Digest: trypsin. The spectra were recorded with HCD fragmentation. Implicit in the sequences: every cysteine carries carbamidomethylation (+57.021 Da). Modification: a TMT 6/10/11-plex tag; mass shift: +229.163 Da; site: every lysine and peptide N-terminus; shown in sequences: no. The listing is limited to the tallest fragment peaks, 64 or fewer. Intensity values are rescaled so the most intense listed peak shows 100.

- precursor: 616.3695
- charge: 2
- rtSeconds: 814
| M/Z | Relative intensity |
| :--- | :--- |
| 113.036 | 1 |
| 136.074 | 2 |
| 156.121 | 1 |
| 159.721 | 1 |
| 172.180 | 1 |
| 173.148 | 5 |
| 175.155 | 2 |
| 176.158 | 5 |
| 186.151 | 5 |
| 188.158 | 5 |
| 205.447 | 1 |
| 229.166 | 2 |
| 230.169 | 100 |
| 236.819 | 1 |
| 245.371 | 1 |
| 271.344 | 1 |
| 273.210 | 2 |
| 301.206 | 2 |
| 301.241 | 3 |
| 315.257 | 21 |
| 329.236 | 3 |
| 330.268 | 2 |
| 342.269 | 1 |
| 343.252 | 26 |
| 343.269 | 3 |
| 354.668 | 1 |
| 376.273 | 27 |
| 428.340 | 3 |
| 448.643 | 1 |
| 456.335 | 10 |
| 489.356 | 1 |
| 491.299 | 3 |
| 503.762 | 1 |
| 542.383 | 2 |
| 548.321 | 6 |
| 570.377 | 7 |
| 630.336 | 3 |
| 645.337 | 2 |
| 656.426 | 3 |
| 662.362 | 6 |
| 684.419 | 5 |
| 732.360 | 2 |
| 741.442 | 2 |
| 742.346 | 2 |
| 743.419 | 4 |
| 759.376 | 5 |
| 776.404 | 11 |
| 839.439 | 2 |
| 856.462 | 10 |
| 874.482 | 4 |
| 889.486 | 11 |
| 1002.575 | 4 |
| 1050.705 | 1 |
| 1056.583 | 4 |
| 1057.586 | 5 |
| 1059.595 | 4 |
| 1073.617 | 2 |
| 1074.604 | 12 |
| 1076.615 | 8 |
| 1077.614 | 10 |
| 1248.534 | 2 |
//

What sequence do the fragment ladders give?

In neutral form, the 2+ precursor at m/z 616.3695 has a mass of 1230.724 Da.

y-ion series, C-terminus onward, starting at 19.018 (water plus a proton):
y1 376.273: +357.255 = K(+229.16)
y2 491.299: +115.026 = D
y3 548.321: +57.022 = G
y4 662.362: +114.041 = N
y5 776.404: +114.042 = N
y6 889.486: +113.082 = L/I
Last y -> MH+ (whole peptide): 342.25 = L/I with the terminal +229.16

From a start of one proton (1.007), the b ions read from the N-terminal end:
b1 343.252: +342.245 = L/I with the terminal +229.16
b2 456.335: +113.083 = L/I
b3 570.377: +114.042 = N
b4 684.419: +114.042 = N
b5 741.442: +57.023 = G
b6 856.462: +115.020 = D
Spacing between the final b ion and MH+ minus water: 357.26 = K(+229.16)

With a calculated mass of 1230.734 Da, LLNNGDK is the matched peptide. Note that the steps do not separate L from I.

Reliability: almost certain, 99%
Fragment matches: y1 (376.273); y2 (491.299); y3 (548.321); y4 (662.362); y5 (776.404); y6 (889.486); b1 (343.252); b2 (456.335); b3 (570.377); b4 (684.419); b5 (741.442); b6 (856.462); y4-NH3 (645.337); y5-NH3 (759.376); b6-NH3 (839.439); a1 (315.257); a2 (428.340); a3 (542.383); a4 (656.426); tag ion (230.169)